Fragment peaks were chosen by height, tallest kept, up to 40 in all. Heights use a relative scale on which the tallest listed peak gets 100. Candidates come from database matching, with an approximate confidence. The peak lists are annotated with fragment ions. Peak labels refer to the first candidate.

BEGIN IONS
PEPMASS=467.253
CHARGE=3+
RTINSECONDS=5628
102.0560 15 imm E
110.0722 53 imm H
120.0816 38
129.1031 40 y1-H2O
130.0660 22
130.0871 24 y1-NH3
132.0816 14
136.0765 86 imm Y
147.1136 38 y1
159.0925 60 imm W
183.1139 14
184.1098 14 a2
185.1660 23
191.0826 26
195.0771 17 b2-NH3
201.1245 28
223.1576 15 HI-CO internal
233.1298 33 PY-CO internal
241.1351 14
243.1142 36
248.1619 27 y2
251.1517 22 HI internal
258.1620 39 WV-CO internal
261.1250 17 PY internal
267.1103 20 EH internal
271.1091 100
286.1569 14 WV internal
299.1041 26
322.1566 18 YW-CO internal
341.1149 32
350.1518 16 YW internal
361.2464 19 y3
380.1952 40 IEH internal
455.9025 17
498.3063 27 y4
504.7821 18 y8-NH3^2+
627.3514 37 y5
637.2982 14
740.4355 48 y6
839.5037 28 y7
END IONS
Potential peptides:
* NPYWVIEHITK (secure)
Formula: C67H98N16O17; Theoretical neutral mass: 1398.7296 Da; Explained intensity: 66%; Bonds covered: 7 of 10; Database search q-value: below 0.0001; Source protein: Endonuclease (CAALFM_C500280CA, Q5A4X9); Order not shown by the fragments: N1-W4

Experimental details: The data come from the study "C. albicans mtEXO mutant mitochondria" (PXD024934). Organism(s): Candida albicans. The sample: material: isolated mitochondria; extract: FASP trypsin digest. enzyme=trypsin. Instrument = LTQ Orbitrap Elite; fragmentation = HCD.